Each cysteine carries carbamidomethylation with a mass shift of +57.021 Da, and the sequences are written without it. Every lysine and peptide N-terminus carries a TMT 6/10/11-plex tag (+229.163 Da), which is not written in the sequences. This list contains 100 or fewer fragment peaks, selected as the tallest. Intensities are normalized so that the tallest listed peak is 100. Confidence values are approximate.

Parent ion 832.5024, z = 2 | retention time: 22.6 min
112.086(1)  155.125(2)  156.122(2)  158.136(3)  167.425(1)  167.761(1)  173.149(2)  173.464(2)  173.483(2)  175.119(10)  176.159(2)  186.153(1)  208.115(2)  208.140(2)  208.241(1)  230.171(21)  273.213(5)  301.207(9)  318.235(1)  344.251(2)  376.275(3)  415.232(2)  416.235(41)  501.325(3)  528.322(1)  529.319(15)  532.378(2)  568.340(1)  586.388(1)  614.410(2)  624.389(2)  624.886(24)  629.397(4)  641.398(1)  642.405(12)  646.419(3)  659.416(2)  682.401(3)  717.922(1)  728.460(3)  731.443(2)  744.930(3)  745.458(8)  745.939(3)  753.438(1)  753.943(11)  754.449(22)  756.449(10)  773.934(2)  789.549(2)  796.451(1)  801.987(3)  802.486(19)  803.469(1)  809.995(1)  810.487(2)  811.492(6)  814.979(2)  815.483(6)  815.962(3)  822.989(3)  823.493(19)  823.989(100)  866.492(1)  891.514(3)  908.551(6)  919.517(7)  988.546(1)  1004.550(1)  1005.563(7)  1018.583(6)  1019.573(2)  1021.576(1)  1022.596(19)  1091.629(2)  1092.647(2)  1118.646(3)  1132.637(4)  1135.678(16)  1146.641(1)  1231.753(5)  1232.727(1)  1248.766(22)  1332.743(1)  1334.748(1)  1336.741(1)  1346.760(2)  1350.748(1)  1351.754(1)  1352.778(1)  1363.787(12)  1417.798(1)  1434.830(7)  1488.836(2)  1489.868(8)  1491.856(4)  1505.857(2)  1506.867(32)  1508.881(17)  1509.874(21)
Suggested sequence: ADIINYVNKR (99%)
Elemental formula: C69[13C]8H128N18[15N]2O20; Monoisotopic mass: 1662.9823 Da; Error: +4.8 ppm; Matched intensity: 62%; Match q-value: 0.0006; Neutral mass: 1662.990 Da
Annotation: 112.09 = imm(R-NH3), 175.12 = y1, 230.17 = whole tag, 273.21 = a1, 301.21 = b1, 416.24 = b2, 501.33 = a3, 529.32 = b3, 532.38 = y2, 568.34 = y7^2, 614.41 = a4, 624.39 = b4-H2O, 624.89 = y8^2, 629.40 = y3-NH3, 642.41 = b4, 646.42 = y3, 682.40 = y9^2, 728.46 = y4-NH3, 756.45 = b5, 823.49 = precursor-H2O^2, 823.99 = precursor-NH3^2, 891.51 = y5-NH3, 908.55 = y5, 919.52 = b6, 1005.56 = y6-NH3, 1018.58 = b7, 1022.60 = y6, 1118.65 = y7-NH3, 1135.68 = y7, 1231.75 = y8-NH3, 1248.77 = y8, 1346.76 = y9-NH3, 1363.79 = y9, 1489.87 = b9

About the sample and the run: Sample organism: Chlamydomonas reinhardtii. Protease for the digest: trypsin. Tandem mass spectra were obtained on Orbitrap Fusion by means of HCD fragmentation.